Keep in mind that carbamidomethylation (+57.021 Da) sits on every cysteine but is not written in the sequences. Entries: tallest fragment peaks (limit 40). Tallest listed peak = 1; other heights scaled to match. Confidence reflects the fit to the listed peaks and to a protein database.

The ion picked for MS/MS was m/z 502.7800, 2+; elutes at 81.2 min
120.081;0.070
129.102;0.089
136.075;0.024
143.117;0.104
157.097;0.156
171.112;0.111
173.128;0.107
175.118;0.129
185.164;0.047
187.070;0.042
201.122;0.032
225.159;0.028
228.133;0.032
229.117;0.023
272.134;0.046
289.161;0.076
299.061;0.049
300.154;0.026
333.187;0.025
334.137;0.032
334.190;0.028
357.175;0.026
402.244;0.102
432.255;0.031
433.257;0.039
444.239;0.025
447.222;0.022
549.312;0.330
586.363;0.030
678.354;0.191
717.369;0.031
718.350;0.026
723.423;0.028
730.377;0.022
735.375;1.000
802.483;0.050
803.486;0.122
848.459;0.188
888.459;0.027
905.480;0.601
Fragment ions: 175.118 y1, 289.161 y2, 402.244 y3, 549.312 y4, 678.354 y5, 735.375 y6, 848.459 y7, 905.480 y8, 157.097 b2, 272.134 y2-NH3, 717.369 y6-H2O, 718.350 y6-NH3, 888.459 y8-NH3, 444.239 y8-H2O^2, 129.102 a2, 143.117 int GL-CO, 171.112 int GL, 187.070 int GE, 228.133 int LN, 300.154 int LGE, 334.137 int GEF, 357.175 int GLGE, 447.222 int LGEF, 120.081 imm F
Leading candidate: VGLGEFLNR
Conf.: 99%
Molecular formula: C45H73N13O13
Theoretical neutral mass: 1003.5451 Da
Mass error: +0.4 ppm
Matched intensity: 84%
Bonds covered: 8 of 8
Organism: Stylophora pistillata

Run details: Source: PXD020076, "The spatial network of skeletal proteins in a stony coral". Organism(s): Stylophora pistillata. Sample details: material: skeleton (cleaned skeletal powder); treatment: BS3 cross-linking; extract: EDTA-insoluble skeletal organic matrix. Proteins were digested with trypsin. Mass spectrometer: Q Exactive HF.